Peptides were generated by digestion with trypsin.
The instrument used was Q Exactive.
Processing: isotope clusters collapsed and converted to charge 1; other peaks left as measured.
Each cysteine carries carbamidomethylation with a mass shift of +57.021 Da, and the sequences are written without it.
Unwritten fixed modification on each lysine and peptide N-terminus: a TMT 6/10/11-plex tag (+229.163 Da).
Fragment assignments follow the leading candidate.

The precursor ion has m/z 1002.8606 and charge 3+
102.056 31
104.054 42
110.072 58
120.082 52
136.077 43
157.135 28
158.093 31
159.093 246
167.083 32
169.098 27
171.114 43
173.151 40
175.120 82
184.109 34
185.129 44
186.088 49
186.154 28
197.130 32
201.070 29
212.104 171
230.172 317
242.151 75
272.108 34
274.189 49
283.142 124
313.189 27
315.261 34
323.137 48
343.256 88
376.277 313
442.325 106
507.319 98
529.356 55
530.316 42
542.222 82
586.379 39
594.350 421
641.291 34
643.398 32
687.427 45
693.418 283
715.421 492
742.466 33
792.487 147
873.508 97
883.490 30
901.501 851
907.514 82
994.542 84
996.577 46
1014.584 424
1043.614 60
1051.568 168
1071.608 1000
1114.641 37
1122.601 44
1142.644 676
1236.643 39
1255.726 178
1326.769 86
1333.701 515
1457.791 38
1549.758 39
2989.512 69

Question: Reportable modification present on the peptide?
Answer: None.

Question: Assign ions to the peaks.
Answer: 376.277 [y1] | 507.319 [y2] | 594.350 [y3] | 693.418 [y4] | 792.487 [y5] | 907.514 [y6] | 994.542 [y7] | 1051.568 [y8] | 1122.601 [y9] | 1236.643 [y10] | 1333.701 [y11] | 343.256 [b1] | 442.325 [b2] | 529.356 [b3] | 586.379 [b4] | 715.421 [b5] | 901.501 [b6] | 1014.584 [b7] | 1071.608 [b8] | 1142.644 [b9] | 1255.726 [b10] | 1326.769 [b11] | 883.490 [b6-H2O] | 996.577 [b7-H2O] | 315.261 [a1] | 687.427 [a5] | 873.508 [a6] | 1043.614 [a8] | 157.135 [internal AL-CO] | 158.093 [internal NA-CO] | 171.114 [internal IG] | 184.109 [internal PN-CO] | 185.129 [internal AL] | 186.088 [internal NA] | 212.104 [internal PN] | 242.151 [internal IGA] | 283.142 [internal PNA] | 313.189 [internal GALA] | 542.222 [internal PNAGSD] | 102.056 [Imm-E] | 104.054 [Imm-M] | 159.093 [Imm-W] | 230.172 [whole tag]

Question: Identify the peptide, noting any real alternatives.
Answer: LVSGEWIGALAMSEPNAGSDVVSMK
Match confidence: very strong

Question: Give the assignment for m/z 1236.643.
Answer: m/z 1236.643: y10, the last 10 residues (NAGSDVVSMK), charge 1+.

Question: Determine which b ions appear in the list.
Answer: b1, b2, b3, b4, b5, b6, b7, b8, b9, b10 and b11.

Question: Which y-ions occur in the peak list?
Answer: y1, y2, y3, y4, y5, y6, y7, y8, y9, y10 and y11.

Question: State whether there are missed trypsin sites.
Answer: No site was missed.